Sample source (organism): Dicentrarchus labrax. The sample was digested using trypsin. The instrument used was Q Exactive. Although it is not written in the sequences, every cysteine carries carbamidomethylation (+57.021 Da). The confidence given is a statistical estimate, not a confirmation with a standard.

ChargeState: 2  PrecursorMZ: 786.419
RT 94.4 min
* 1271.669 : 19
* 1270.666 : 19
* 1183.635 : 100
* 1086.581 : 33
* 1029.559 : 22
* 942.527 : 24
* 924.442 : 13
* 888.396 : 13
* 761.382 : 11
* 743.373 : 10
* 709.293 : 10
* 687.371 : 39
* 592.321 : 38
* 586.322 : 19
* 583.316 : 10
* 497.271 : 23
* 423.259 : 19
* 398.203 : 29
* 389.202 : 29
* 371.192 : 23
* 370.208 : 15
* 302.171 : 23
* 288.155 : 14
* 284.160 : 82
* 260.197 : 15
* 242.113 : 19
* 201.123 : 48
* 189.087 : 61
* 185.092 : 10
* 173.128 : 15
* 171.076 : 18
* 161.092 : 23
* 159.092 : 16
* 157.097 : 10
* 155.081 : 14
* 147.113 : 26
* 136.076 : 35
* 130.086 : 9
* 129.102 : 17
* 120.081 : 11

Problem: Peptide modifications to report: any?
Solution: Nope.

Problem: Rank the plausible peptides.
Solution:
  TSLSPGSGVVTYYLK (99%)

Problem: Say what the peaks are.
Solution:
mz,ion
1183.635,y11
284.160,b3-H2O
189.087,b2
201.123,int SL
687.371,y5
592.321,y11++
136.076,imm. Y
1086.581,y10
398.203,int PGSGV
389.202,b4
147.113,y1
942.527,y8
302.171,b3
161.092,a2
371.192,b4-H2O
497.271,int PGSGVV
1029.559,y9
1271.669,y12 isotope
242.113,int SPG
1270.666,y12
586.322,y4
423.259,y3
171.076,b2-H2O
129.102,y1-H2O
173.128,int SL-CO
260.197,y2
155.081,int PG
288.155,int SLS
185.092,int SP
157.097,int GV
583.316,y11-H2O++
130.086,y1-NH3

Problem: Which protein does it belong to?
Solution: Cytoplasmic aconitate hydratase (A0A8C4E7S4), residues 485 to 499; it is shared, with other genes numbering 5.

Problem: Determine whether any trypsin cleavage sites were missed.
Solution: Count: 0.

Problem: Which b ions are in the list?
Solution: b2, b3 and b4.